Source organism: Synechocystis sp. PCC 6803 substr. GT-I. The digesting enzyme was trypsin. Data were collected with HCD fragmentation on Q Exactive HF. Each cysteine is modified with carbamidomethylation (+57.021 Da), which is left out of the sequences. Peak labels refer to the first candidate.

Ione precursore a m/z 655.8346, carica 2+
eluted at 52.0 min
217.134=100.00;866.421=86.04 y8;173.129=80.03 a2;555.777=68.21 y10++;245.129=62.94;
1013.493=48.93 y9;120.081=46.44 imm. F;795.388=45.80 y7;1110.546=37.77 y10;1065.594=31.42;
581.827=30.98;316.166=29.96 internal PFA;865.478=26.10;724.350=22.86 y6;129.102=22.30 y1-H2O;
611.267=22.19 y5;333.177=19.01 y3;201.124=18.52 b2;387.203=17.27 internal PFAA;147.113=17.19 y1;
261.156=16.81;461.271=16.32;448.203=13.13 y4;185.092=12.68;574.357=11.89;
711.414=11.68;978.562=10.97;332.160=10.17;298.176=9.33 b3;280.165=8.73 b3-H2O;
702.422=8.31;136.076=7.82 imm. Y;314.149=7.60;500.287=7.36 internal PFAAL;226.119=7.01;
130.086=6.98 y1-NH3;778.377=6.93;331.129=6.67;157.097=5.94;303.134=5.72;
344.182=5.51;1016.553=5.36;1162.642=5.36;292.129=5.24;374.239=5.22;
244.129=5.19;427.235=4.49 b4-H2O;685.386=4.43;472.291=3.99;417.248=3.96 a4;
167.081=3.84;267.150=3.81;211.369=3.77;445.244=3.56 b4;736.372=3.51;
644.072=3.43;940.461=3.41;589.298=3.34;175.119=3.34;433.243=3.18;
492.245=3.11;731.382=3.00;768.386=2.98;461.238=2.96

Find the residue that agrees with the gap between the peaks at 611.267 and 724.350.
The gap amounts to 113.083; the matching residue is leucine or isoleucine (L/I) at residue mass 113.084.

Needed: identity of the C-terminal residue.
Lysine, i.e. K.

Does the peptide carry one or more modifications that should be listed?
The answer is no.

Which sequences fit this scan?
1. SLPFAALYDGEK (confident)
Likely co-fragmented peptide: FPSLYQLSLNK (2+, m/z 655.36): b2 245.129, y2 261.156, b3 332.160, y3 374.239, y4 461.271, y5 574.357, y7 865.478, y8 978.562, y9 1065.594, y10 1162.642